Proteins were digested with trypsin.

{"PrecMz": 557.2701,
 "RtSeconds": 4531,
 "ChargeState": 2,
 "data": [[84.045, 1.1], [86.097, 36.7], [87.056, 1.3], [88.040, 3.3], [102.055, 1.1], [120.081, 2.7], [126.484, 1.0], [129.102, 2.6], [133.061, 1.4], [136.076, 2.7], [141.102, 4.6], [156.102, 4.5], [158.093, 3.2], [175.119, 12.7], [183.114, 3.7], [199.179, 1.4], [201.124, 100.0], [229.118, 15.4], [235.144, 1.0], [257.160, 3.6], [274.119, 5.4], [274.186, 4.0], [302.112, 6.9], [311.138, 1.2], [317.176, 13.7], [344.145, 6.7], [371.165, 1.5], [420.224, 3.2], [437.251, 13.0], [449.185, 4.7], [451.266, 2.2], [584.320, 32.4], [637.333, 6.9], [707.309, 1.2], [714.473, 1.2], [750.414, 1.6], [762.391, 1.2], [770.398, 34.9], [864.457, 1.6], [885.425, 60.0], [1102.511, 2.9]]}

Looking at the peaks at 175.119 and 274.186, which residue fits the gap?
Taking the difference yields 99.067, in agreement with valine (V), residue mass 99.068.

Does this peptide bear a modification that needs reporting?
No.

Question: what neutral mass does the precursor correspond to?
Subtract 1.00728 from the m/z and multiply the result by 2: 1112.526 Da.

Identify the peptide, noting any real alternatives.
1) DIDWFYVR	very strong

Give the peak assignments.
immonium L/I: 86.10
a(1): 88.04
immonium F: 120.08
immonium Y: 136.08
y(1)-NH3: 158.09
y(1): 175.12
a(2): 201.12
b(2): 229.12
y(2)-NH3: 257.16
internal DW-CO: 274.12
y(2): 274.19
internal DW: 302.11
internal FY: 311.14
b(3): 344.15
y(3)-NH3: 420.22
y(3): 437.25
internal DWF: 449.19
y(4): 584.32
y(5): 770.40
y(6): 885.43